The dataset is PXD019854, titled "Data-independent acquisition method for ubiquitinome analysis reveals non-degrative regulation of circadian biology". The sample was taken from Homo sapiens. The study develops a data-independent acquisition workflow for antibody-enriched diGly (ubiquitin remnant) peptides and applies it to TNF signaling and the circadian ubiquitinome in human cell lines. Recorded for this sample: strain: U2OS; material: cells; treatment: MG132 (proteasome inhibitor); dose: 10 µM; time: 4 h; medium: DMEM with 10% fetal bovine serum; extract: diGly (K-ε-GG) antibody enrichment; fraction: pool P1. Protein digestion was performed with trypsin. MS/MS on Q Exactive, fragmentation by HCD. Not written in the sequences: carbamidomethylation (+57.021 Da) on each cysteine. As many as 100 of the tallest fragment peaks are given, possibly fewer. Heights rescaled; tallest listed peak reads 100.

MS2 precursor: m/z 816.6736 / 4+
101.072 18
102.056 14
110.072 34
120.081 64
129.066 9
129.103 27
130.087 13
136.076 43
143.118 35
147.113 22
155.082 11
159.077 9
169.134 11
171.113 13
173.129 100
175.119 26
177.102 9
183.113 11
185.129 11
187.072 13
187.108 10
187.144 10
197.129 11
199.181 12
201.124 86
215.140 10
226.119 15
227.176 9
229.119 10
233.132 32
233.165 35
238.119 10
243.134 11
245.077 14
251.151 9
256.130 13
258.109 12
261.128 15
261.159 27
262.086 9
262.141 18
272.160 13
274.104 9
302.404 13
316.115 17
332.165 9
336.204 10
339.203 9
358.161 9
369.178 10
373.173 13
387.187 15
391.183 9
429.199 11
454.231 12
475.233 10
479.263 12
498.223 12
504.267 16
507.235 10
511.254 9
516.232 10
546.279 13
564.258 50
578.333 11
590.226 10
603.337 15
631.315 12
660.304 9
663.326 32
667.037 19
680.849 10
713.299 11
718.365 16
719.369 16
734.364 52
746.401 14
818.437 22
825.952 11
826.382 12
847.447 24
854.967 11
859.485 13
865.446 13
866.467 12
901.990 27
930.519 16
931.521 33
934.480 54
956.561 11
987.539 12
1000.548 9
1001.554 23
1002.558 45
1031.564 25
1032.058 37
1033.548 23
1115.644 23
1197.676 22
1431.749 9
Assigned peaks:
y1 +R: 175.12
y4 +FSH: 546.28
y6 +SI: 746.40
y7 +L: 859.49
y8 +Q: 987.54
y10 +PI: 1197.68
y14 2+: 825.95
y19 2+: 1031.56
b2 +TG: 159.08
b3 +D: 274.10
b4 +I: 387.19
b6 +CI: 660.30
b4-H2O: 369.18
immonium Q: 101.07
immonium E: 102.06
immonium H: 110.07
immonium F: 120.08
y19 2+ isotope: 1032.06
Peptide matches:
* TGDICISVGAEVPGTVGPQLDPIQLSIFSHR [90%]
Modifications: only the fixed ones | Elemental formula: C143H231N39O46S | Intensity explained: 19% | Cleavages seen: 12 of 30 | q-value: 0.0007 | Protein's organism: Homo sapiens | Measured neutral mass: 3262.665 Da | Stretches of unproven order: T1-G2, C5-I6, S7-V12, P13-G17, P18-D21, P22-I23, S26-I27, F28-H30
Probably co-isolated: FIECYIAEQNM(ox)VSIAVGCATR, 3+, precursor 816.72. Ions: b2 261.16, y4 507.24, y5 564.26, y6 663.33, b5 713.30, y7 734.36, b6 826.38, y8 847.45, y9 934.48, y10 1033.55